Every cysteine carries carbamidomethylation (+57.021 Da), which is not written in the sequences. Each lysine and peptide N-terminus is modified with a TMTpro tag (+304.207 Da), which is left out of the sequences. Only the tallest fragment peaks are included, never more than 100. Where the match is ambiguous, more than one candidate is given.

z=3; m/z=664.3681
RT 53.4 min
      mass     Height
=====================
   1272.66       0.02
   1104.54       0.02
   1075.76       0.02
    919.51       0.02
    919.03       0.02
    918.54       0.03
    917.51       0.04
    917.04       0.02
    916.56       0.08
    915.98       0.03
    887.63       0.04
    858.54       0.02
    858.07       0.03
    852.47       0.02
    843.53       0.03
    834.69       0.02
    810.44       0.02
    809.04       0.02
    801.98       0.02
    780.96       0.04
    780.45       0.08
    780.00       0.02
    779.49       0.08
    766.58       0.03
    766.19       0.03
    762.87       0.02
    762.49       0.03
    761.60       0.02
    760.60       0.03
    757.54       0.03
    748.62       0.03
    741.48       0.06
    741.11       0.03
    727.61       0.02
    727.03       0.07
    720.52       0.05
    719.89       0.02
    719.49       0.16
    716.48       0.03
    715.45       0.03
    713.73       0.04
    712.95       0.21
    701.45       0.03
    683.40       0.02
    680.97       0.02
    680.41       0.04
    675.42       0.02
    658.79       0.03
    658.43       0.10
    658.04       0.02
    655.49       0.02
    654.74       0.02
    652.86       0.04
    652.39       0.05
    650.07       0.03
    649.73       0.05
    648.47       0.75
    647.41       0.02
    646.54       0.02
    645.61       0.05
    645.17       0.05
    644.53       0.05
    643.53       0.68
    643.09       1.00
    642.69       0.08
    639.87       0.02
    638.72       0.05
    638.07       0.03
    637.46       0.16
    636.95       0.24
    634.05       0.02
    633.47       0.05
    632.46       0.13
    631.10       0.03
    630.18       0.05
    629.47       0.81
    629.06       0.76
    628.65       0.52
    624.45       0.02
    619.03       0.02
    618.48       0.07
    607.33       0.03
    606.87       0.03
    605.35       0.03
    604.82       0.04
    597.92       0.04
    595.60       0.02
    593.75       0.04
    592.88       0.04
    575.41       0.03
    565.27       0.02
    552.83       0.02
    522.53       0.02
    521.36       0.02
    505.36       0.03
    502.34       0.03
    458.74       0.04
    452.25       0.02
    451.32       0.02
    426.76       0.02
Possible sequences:
1) TVLTPATSHM[Oxidation]GSVTIR [0.99]
Chemical formula: C79[13C]7H148N22[15N]2O27S
Monoisotopic mass: 1990.0842 Da
Bonds covered: 10 of 15
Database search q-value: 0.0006
Residues whose order the peaks leave open: T1-V2, P5-A6, S12-T14, I15-R16
Assignments: y9 2+ (502.34) | b2 (505.36) | y10 2+ (552.83) | y5 (575.41) | b9 2+ (606.87) | b3 (618.48) | y6 (632.46) | y6 13C (633.47) | y12 2+ (636.95) | prec-H2O 3+ (658.43) | b10 2+ (680.41) | b4 (719.49) | y7-NH3 (762.49) | y7 (779.49) | b14 2+ (852.47) | b6 (887.63) | y8 (916.56) | y12 (1272.66)

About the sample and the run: Derived from Macaca mulatta. Proteolytic enzyme: trypsin. Tandem mass spectra were obtained on Orbitrap Fusion. Low-resolution MS/MS; allow 0.5 m/z on fragment masses.